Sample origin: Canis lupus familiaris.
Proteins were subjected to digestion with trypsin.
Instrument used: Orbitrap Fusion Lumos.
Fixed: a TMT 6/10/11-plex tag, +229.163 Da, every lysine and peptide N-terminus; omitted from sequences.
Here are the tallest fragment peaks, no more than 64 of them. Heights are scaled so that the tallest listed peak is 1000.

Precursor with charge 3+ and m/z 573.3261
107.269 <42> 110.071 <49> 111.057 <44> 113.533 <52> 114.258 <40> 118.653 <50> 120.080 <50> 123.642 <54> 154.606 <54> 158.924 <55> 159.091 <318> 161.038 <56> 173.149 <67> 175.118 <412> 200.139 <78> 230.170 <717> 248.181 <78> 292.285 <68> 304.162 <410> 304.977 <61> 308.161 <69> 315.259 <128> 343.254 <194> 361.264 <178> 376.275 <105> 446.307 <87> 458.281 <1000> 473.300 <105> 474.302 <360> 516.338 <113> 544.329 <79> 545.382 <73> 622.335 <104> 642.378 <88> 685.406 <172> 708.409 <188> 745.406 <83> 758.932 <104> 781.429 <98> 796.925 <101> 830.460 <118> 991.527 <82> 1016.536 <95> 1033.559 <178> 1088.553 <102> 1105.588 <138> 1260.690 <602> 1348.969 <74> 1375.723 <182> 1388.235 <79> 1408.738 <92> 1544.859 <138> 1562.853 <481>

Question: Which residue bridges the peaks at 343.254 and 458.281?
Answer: Measured gap 115.027 versus residue mass 115.027: a match to aspartate (D).

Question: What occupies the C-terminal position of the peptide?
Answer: R, that is, arginine.

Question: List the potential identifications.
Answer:
  LDNIWGKEER	0.95

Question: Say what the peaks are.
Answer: 175.12 y1 | 304.16 y2 | 1033.56 y6 | 1260.69 y8 | 1375.72 y9 | 343.25 b1 | 458.28 b2 | 685.41 b4 | 830.46 y5-17 | 1016.54 y6-17 | 622.34 y8-17^2 | 315.26 a1 | 544.33 a3 | 159.09 immonium W | 230.17 cleaved tag

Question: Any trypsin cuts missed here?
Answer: The count is 1, after K7.

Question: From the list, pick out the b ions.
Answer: b1, b2 and b4.

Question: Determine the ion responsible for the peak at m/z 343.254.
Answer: mz=343.254; ion=b1; description=the first residue (L), charge 1+